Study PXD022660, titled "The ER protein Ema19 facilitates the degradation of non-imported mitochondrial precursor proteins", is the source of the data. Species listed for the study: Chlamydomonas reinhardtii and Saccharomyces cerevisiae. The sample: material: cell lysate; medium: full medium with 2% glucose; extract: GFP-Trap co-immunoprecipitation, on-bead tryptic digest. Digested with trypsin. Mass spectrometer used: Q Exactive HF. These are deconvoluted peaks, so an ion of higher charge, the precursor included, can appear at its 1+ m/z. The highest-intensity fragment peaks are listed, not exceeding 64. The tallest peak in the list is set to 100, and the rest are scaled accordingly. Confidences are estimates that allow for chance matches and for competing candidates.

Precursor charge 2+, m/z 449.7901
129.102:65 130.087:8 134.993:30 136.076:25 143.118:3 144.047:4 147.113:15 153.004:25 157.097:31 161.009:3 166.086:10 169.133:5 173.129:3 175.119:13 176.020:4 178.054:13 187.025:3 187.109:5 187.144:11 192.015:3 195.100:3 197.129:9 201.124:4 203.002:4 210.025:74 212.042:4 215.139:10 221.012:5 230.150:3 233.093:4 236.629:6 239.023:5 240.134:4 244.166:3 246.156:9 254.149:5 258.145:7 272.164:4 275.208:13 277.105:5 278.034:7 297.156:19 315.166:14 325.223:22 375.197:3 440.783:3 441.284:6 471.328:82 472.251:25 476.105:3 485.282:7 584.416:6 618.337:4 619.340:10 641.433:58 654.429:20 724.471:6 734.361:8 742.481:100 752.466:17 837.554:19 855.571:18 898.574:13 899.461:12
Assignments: 147.113 y1 | 275.208 y2 | 471.328 y4 | 584.416 y5 | 641.433 y6 | 742.481 y7 | 157.097 b1 | 258.145 b2 | 315.166 b3 | 752.466 b7 | 130.087 y1-NH3 | 724.471 y7-H2O | 240.134 b2-H2O | 297.156 b3-H2O | 129.102 a1 | 230.150 a2 | 440.783 p-H2O(2+) | 898.574 p | 169.133 int PV-CO | 197.129 int PV | 325.223 int PVK
Candidate sequences:
1. [+43.0058]-LTGIPVKK 85%
PTMs: carbamylation on the N-terminus; Elemental formula: C41H75N11O11; Calculated mass: 897.5648 Da; Precursor mass error: +1.0 ppm; Cleavages seen: 6 of 7; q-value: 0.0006; From protein: Heat shock protein 104 (HSP104, P31539); Location: 553-560; Order taken from the database: P5-V6